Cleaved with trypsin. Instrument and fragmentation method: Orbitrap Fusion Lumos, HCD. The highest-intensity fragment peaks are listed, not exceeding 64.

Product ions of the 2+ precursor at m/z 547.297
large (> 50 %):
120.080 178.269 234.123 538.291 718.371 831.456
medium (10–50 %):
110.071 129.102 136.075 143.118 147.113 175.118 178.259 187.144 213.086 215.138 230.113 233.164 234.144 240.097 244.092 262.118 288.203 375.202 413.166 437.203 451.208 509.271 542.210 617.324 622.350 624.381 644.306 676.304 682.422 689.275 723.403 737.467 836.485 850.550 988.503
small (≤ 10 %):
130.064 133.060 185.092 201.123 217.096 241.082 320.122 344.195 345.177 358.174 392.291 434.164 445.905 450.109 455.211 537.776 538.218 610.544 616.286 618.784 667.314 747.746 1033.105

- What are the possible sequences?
  QELTLFQSK (very strong)

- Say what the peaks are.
  120.080 [imm(F)] | 129.102 [y1-H2O] | 147.113 [y1] | 230.113 [a2] | 234.144 [y2] | 240.097 [b2-H2O] | 241.082 [b2-NH3] | 344.195 [y3-H2O] | 345.177 [y3-NH3] | 455.211 [b4-NH3] | 509.271 [y4] | 538.291 [p-H2O++] | 622.350 [y5] | 723.403 [y6] | 836.485 [y7]
Apparently also in the isolation window: NFITAEELR/2 at m/z 546.79, with 175.118 [y1] | 262.118 [b2] | 288.203 [y2] | 375.202 [b3] | 617.324 [y5] | 718.371 [y6] | 831.456 [y7]